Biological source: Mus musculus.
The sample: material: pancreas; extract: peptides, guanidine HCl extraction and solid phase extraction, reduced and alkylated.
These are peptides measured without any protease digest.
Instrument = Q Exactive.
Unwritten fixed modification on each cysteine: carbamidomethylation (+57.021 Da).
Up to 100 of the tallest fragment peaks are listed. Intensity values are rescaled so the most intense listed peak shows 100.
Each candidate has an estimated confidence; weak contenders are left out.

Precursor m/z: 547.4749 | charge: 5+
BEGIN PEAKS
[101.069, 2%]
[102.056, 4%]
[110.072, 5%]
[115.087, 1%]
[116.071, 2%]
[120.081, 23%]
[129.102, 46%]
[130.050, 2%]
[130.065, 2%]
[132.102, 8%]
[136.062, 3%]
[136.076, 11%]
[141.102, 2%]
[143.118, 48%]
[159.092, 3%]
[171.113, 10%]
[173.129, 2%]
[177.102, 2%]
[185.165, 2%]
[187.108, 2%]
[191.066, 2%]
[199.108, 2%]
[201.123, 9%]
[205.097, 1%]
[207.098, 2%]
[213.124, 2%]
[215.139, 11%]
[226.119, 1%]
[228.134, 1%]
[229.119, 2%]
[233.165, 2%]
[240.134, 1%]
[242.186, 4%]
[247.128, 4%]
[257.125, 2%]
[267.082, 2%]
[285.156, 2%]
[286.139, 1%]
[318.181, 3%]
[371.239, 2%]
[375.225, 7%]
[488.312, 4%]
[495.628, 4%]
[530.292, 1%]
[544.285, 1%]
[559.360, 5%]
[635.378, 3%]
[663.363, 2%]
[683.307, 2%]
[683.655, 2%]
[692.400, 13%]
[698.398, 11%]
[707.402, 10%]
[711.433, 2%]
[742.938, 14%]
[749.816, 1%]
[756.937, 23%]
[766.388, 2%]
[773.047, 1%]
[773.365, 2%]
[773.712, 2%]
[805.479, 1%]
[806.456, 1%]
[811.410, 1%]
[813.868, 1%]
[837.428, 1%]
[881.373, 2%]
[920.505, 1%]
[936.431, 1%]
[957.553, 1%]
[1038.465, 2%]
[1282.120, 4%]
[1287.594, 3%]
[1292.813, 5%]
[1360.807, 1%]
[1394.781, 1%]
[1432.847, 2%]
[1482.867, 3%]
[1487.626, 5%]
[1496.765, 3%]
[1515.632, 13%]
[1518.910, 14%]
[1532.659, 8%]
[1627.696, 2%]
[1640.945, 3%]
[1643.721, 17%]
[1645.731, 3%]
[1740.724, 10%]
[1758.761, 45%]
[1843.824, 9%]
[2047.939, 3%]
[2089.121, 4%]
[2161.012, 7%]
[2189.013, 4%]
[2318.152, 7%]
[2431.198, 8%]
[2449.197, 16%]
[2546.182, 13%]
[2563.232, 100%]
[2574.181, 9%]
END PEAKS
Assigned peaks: 247.128 [y2 +LD], 375.225 [y3 +K], 488.312 [y4 +I], 635.378 [y5 +F], 692.400 [y6 +G], 805.479 [y7 +I], 920.505 [y8 +D], 2318.152 [y18], 2449.197 [y19 +M], 2563.232 [y20 +N], 1282.120 [y20²⁺], 171.113 [b2 +GL], 285.156 [b3 +N], 229.119 [y2-H2O], 2431.198 [y19-H2O], 2546.182 [y20-NH3], 143.118 [a2], 177.102 [internal GF-CO], 205.097 [internal GF], 228.134 [internal LN], 242.186 [internal IK], 286.139 [internal DIG], 318.181 [internal IGF], 101.069 [imm. Q], 120.081 [imm. F], 136.076 [imm. Y]
Rank 1: GLNMCRQCFRQYAKDIGFIKLD (highly likely, 90%)
Formula: C119H189N35O33S3; Calculated monoisotopic mass: 2732.3349 Da; Share of listed intensity explained: 42%; Cleavages seen: 10 of 21; Organism: Mus musculus